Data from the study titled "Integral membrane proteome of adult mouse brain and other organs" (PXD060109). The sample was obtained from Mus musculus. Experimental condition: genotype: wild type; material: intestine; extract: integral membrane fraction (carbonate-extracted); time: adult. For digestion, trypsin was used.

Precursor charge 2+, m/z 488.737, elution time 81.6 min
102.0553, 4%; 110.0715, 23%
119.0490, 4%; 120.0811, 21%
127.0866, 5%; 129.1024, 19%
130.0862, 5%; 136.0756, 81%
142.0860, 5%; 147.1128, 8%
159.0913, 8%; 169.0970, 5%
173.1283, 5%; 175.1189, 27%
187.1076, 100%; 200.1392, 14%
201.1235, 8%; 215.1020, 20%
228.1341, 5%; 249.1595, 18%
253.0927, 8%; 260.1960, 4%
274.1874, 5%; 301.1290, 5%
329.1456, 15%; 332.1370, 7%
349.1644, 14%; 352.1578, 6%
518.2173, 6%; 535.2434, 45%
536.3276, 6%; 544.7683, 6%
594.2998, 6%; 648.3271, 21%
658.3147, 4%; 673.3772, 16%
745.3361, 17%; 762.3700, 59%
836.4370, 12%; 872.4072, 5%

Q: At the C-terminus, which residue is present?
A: R = arginine.

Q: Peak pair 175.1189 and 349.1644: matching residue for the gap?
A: Delta = 174.0455; match: cysteine (C) with propionamide (residue mass 174.0463).

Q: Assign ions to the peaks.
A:
y1: 175.12
y2: 349.16
y3: 535.24
y4: 648.33
y5: 762.37
b2: 215.10
b3: 329.15
y2-NH3: 332.14
y3-NH3: 518.22
y5-NH3: 745.34
a2: 187.11
internal NL-CO: 200.14
internal NL: 228.13
Imm-W: 159.09

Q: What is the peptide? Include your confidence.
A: DVNLWC(+71.04)R - 0.90